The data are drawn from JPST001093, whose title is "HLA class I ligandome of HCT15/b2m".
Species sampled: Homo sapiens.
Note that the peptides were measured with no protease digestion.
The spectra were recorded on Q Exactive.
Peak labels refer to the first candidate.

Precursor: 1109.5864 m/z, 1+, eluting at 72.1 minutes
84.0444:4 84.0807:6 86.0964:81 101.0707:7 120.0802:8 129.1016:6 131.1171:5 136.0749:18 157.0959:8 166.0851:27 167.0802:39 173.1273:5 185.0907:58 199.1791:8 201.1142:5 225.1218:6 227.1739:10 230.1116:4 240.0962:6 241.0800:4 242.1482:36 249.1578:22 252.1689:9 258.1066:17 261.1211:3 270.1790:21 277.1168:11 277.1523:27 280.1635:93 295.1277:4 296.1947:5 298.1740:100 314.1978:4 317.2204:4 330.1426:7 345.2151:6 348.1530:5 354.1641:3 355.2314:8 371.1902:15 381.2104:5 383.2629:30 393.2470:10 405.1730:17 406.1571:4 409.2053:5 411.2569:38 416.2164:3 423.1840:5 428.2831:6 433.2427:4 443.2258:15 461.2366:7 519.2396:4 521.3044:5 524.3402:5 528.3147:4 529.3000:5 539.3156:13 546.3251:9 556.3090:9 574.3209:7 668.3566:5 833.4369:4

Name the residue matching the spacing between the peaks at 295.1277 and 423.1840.
Delta = 128.0563; match: glutamine (Q) (residue mass 128.0586).

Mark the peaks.
y1 +F 166.0851, y2 +E 295.1277, y3 +Q 423.1840, y7 833.4369, b2 +LY 277.1523, b4 +PS 461.2366, b5 +I 574.3209, y2-H2O 277.1168, y3-H2O 405.1730, y4-NH3 519.2396, b4-H2O 443.2258, b5-H2O 556.3090, a2 249.1578, a4 433.2427, a5 546.3251, PSI-H2O internal 280.1635, PSI internal 298.1740, YPS-H2O internal 330.1426, YPS internal 348.1530, IIQ internal 355.2314, IQE internal 371.1902, PSII internal 411.2569, PSIIQ internal 539.3156, PSIIQE internal 668.3566, imm. E-H2O 84.0444, imm. L/I 86.0964, imm. Q 101.0707, imm. F 120.0802, imm. Y 136.0749

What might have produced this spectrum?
{"LYPSIIQEF": 0.99}